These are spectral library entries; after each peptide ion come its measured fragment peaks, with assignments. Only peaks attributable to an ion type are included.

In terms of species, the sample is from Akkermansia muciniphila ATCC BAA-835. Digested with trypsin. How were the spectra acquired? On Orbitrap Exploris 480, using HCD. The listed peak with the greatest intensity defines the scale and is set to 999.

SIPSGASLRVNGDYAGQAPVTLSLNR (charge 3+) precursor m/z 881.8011
• 899.532 = 999 y(8)
• 1222.135 = 487 y(24) 2+
• 173.128 = 384 a(2)
• 970.570 = 234 y(9)
• 450.269 = 220 y(8) 2+
• 703.410 = 206 y(6)
• 1155.649 = 132 y(11)
• 1173.612 = 111 y(23) 2+
• 489.278 = 99 y(4)
• 201.123 = 84 b(2)
• 1130.101 = 71 y(22) 2+
• 802.482 = 62 y(7)
• 602.364 = 62 y(5)
• 169.134 = 61 internal PV-CO
• 136.076 = 57 Imm-Y
• 485.787 = 53 y(9) 2+
• 1213.629 = 53 y(24)-NH3 2+
• 185.092 = 47 internal PS
• 1066.074 = 45 y(20) 2+
• 257.124 = 43 internal AGQ
• 1098.627 = 43 y(10)
• 197.129 = 42 internal PV
• 186.087 = 40 internal GQ
• 313.151 = 35 internal PSGA
• 101.071 = 34 Imm-Q
• 1226.687 = 33 y(12)
• 175.119 = 30 y(1)
• 441.265 = 30 y(8)-H2O 2+
• 157.097 = 29 internal PS-CO
• 1389.755 = 27 y(13)
• 298.176 = 25 b(3)
• 815.094 = 25 y(24) 3+
Posterior probability: 99%

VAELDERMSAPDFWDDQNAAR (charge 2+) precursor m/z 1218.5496
• 954.920 = 999 y(16) 2+
• 559.294 = 728 y(5)
• 1122.498 = 599 y(9)
• 674.322 = 598 y(6)
• 1314.600 = 479 b(12)
• 1210.052 = 394 precursor-NH3 2+
• 890.897 = 183 y(15) 2+ 13C
• 1068.981 = 172 y(18) 2+
• 175.119 = 166 y(1)
• 1334.569 = 148 y(11)
• 890.396 = 139 y(15) 2+
• 1762.806 = 137 b(15)
• 1877.810 = 126 b(16)
• 1209.538 = 124 precursor-H2O 2+
• 1102.517 = 117 b(10)
• 945.911 = 65 y(16)-H2O 2+
• 813.412 = 56 b(7)
• 1492.656 = 51 y(13)
• 975.441 = 50 y(8)
• 1406.629 = 46 y(12) 13C
• 657.304 = 45 b(6)
• 317.195 = 44 y(3)
• 1031.487 = 44 b(9)
• 1405.627 = 43 y(12)
• 1012.438 = 42 y(17) 2+
• 789.353 = 41 y(7)
• 246.156 = 36 y(2)
• 1220.483 = 35 y(10)-NH3
• 431.237 = 30 y(4)
• 1623.684 = 30 y(14)
• 944.458 = 30 b(8)
• 542.269 = 29 y(5)-NH3
• 656.309 = 29 y(6)-H2O
Posterior probability: 99%

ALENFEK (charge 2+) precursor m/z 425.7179
• 157.133 = 999 a(2)
• 666.309 = 939 y(5)
• 129.102 = 355 y(1)-H2O
• 120.081 = 254 Imm-F
• 537.266 = 247 y(4)
• 648.297 = 240 y(5)-H2O
• 185.128 = 205 b(2)
• 779.396 = 200 y(6)
• 423.222 = 145 y(3)
• 147.112 = 139 y(1)
• 276.155 = 129 y(2)
• 391.160 = 124 internal ENF
• 258.144 = 88 y(2)-H2O
• 102.055 = 81 Imm-E
• 373.151 = 73 internal ENF-H2O
• 130.087 = 69 y(1)-NH3
Posterior probability: 99%

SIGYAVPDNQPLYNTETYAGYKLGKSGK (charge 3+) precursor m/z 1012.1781
• 1222.611 = 999 y(22) 2+
• 474.235 = 273 b(5)-H2O
• 995.519 = 179 y(18) 2+
• 292.129 = 172 internal GYA
• 1214.104 = 165 y(22)-NH3 2+
• 173.128 = 162 a(2)
• 455.188 = 151 internal PDNQ
• 492.245 = 124 b(5)
• 1272.147 = 119 y(23) 2+
• 258.145 = 99 b(3)
• 573.305 = 91 b(6)-H2O
• 1213.607 = 85 y(22)-H2O 2+
• 1116.574 = 81 y(20) 2+
• 393.213 = 74 a(4)
• 563.319 = 73 a(6)
• 403.198 = 72 b(4)-H2O
• 201.123 = 72 b(2)
• 1307.665 = 71 y(24) 2+
• 136.076 = 69 Imm-Y
• 476.285 = 69 y(5)
• 361.150 = 63 internal YNT-H2O
• 464.251 = 61 a(5)
• 937.549 = 59 y(9)
• 591.315 = 50 b(6)
• 589.370 = 49 y(6)
• 421.208 = 48 b(4)
• 129.102 = 47 y(1)-H2O
• 391.197 = 47 internal LYN
• 221.092 = 47 internal GY
• 717.466 = 41 y(7)
• 1008.586 = 41 y(10)
• 193.097 = 40 internal GY-CO
• 379.161 = 39 internal YNT
• 1616.830 = 38 y(15)
• 1417.708 = 36 y(26) 2+
• 291.166 = 36 y(3)
• 1990.023 = 35 y(18)
• 327.129 = 35 internal PDN
• 1171.649 = 33 y(11)
• 665.324 = 32 internal PDNQPL
Posterior probability: 99%